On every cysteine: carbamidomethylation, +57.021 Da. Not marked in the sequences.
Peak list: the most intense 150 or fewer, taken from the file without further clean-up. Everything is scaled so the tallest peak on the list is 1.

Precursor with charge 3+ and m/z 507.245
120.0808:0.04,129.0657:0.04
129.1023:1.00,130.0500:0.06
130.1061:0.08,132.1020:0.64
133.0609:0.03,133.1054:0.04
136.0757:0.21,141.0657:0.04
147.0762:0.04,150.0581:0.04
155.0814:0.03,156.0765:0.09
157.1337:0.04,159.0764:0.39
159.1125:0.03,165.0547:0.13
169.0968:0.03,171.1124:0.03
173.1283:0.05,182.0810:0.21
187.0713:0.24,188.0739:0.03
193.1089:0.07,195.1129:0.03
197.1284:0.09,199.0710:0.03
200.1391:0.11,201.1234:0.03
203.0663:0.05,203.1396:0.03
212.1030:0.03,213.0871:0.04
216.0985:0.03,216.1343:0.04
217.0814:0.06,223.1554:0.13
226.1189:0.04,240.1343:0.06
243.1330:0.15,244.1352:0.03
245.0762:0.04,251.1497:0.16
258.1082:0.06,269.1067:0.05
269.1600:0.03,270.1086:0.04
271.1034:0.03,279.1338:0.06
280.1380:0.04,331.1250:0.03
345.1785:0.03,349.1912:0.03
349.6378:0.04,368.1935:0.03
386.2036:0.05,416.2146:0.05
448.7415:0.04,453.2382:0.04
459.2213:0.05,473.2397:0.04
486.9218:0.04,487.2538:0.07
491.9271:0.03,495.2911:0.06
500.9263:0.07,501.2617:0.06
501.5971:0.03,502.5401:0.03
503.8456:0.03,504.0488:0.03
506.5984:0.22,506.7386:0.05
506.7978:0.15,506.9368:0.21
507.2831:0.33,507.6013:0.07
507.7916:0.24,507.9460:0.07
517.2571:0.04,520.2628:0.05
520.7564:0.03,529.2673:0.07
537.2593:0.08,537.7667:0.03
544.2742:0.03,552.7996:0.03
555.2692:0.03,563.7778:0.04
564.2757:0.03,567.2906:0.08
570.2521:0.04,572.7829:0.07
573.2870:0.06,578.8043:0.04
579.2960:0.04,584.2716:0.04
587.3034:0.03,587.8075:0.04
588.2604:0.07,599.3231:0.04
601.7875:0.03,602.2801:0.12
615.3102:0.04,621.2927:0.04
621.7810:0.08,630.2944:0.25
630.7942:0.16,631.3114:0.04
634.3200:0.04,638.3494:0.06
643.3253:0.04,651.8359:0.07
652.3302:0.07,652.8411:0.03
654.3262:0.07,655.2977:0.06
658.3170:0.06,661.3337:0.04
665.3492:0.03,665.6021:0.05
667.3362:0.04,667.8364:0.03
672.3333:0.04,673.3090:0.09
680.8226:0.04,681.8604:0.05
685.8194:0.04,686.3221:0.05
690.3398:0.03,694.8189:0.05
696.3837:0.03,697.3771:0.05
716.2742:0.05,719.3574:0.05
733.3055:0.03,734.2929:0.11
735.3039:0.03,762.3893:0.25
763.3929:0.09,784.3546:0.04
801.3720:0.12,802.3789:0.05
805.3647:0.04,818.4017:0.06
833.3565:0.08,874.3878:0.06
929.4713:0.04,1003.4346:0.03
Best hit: DAAKSEAQKQSDEL [very strong, 99%]
Modified residues: none; Calculated monoisotopic mass: 1518.7162 Da; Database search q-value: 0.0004; Source protein: Ribosome-binding protein 1 (RRBP1, Q9P2E9); Residues: 1238-1251; Protein's organism: Homo sapiens; Residues whose order the peaks leave open: D1-A2
Matched peaks: y1 = 132.10, y6 = 719.36, y12++ = 667.34, b2 = 187.07, b3 = 258.11, b4 = 386.20, b5 = 473.24, b6 = 602.28, b7 = 673.31, b8 = 801.37, b9 = 929.47, b10++ = 529.27, b11++ = 572.78, b12++ = 630.29, b13++ = 694.82, y2-H2O = 243.13, b4-H2O = 368.19, b6-H2O = 584.27, b7-H2O = 655.30, b8-NH3 = 784.35, b10-H2O++ = 520.26, b10-NH3++ = 520.76, b11-H2O++ = 563.78, b12-H2O++ = 621.29, b12-NH3++ = 621.78, b13-H2O++ = 685.82, a2 = 159.08, QSD internal = 331.13, KSE internal = 345.18, AKSE internal = 416.21, KQSD internal = 459.22, y1 iso1 = 133.11, b2 iso1 = 188.07, y2-H2O iso1 = 244.14, b11-H2O++ iso1 = 564.28, b11++ iso1 = 573.29, b12++ iso1 = 630.79, y12++ iso1 = 667.84, b13-H2O++ iso1 = 686.32, b8 iso1 = 802.38

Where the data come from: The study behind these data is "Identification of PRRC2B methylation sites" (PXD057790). Species of origin: Homo sapiens. Sample conditions: strain: HEK 293T; extract: chymotrypsin digest. Proteins were subjected to digestion with chymotrypsin. Instrument: Q Exactive (fragmentation by HCD).